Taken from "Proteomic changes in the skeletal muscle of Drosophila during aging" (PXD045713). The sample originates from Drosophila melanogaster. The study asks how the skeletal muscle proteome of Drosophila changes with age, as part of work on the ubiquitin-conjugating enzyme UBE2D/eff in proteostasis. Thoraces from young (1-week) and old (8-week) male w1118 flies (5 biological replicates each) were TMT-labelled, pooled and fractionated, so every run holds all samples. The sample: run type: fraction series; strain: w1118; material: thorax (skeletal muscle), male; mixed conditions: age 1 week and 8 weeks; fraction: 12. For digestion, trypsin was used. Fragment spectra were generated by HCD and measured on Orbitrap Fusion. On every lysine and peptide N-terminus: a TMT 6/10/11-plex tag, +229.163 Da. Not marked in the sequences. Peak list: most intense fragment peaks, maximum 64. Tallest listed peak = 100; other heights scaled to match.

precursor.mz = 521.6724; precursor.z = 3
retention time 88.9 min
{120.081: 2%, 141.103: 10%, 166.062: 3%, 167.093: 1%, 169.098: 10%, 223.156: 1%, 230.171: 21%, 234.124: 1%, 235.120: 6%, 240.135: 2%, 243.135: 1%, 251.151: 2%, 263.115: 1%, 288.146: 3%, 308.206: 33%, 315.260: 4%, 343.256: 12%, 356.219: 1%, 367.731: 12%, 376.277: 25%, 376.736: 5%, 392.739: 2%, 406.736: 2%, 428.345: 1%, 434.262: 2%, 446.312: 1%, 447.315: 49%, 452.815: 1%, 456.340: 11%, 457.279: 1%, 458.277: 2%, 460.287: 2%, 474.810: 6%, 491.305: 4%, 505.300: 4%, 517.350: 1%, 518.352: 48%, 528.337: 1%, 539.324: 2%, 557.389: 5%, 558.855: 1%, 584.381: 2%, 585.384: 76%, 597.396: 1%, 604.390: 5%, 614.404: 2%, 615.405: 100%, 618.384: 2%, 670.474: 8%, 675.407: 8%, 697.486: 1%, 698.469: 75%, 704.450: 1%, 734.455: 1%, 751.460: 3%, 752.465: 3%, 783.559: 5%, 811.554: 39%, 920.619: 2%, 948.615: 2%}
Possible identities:
1. LLEIIHPAAK, near certain, 99%
Molecular formula: C68[13C]8H129N15[15N]2O17
Precursor mass error: -0.5 ppm
Explained intensity: 88%
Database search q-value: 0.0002
Source protein: T-complex protein 1 subunit eta (CCT7, Q9VHL2)
Position in protein: 67-76
Protein's organism: Drosophila melanogaster
Neutral mass: 1561.995 Da
Residues whose order the peaks leave open: none
Fragment annotation: {"141.103": "internal PA-CO", "169.098": "internal PA", "223.156": "internal IH-CO", "230.171": "tag ion", "235.120": "internal HP", "240.135": "internal PAA", "243.135": "internal LE", "251.151": "internal IH", "308.206": "y4^2", "315.260": "a1", "343.256": "b1", "356.219": "internal LEI", "376.277": "y1", "376.736": "y5^2", "428.345": "a2", "447.315": "y2", "456.340": "b2", "474.810": "b6^2", "518.352": "y3", "557.389": "a3", "558.855": "b8^2", "585.384": "b3", "597.396": "y4-H2O", "615.405": "y4", "670.474": "a4", "698.469": "b4", "752.465": "y5", "783.559": "a5", "811.554": "b5", "920.619": "a6", "948.615": "b6"}